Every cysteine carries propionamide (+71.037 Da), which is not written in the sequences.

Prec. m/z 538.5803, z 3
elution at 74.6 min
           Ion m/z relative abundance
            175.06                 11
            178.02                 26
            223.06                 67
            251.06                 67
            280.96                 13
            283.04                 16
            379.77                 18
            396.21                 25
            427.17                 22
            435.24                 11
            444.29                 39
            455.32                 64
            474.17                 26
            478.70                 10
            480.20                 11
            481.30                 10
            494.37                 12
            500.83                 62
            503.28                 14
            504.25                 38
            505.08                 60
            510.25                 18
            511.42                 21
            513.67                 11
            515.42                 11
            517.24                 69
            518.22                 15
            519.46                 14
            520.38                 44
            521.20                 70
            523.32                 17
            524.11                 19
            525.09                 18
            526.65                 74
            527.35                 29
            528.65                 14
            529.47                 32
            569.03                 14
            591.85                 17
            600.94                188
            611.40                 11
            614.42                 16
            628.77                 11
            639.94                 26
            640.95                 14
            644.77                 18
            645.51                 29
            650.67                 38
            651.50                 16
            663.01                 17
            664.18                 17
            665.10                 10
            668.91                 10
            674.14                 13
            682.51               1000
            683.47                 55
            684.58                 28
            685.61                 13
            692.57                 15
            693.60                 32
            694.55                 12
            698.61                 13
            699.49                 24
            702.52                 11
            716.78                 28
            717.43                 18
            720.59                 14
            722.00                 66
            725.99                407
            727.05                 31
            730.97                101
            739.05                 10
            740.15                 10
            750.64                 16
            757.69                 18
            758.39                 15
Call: YSYEALEM[Oxidation]ALHDR
Certainty: very high, 99%
Mods: oxidation on M8; Bond coverage: 6 of 12; Protein's organism: Clostridioides difficile; Precursor neutral mass: 1612.719 Da
Peak identities:
- 223.06: a2
- 251.06: b2
- 396.21: b3-H2O
- 427.17: y3
- 444.29: y7^2
- 500.83: y8^2
- 600.94: y10^2
- 682.51: y11^2
- 725.99: y12^2

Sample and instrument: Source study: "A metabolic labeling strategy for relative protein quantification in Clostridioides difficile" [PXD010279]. Biological source: Clostridioides difficile 630. Sample conditions: strain: 630Δerm; material: cells; extract: cytosolic protein fraction; medium: brain heart infusion (BHI) complex medium; time: late exponential phase; internal standard: 15N-labelled cells grown on 15N-CDCM. The proteins had been digested by trypsin. Instrument = LTQ Orbitrap Velos; fragmentation = CID. MS2 resolution: low (0.5 m/z tolerance).